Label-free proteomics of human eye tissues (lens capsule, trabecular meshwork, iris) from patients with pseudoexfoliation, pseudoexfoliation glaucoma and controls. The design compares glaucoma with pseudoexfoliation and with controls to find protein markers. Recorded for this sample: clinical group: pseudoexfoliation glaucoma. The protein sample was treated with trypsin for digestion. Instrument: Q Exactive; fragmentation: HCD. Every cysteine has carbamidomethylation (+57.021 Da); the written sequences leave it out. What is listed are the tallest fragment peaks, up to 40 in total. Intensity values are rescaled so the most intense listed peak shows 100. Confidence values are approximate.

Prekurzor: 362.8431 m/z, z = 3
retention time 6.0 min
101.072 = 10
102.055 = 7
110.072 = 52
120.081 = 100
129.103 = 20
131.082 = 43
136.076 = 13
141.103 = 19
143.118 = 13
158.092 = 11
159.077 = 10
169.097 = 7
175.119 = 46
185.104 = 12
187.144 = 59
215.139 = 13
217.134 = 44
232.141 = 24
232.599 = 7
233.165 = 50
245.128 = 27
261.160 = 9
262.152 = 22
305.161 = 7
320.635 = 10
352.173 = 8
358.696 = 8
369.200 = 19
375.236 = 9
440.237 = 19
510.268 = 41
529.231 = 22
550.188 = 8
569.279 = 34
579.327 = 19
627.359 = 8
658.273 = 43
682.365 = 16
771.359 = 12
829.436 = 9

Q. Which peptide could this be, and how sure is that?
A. APFIECHGR - very strong

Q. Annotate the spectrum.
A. E immonium at 102.055; H immonium at 110.072; F immonium at 120.081; a2+ at 141.103; y1-NH3+ at 158.092; b2+ at 169.097; y1+ at 175.119; y3++ at 185.104; int. PF-CO at 217.134; y2+ at 232.141; int. FI-CO at 233.165; int. PF at 245.128; int. FI at 261.160; y5-H2O++ at 320.635; y3-NH3+ at 352.173; y3+ at 369.200; y4+ at 529.231; y5+ at 658.273; y6+ at 771.359

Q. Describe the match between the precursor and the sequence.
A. The calculated value is m/z 362.8432, and the resulting error is -0.2 ppm.

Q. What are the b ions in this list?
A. b2.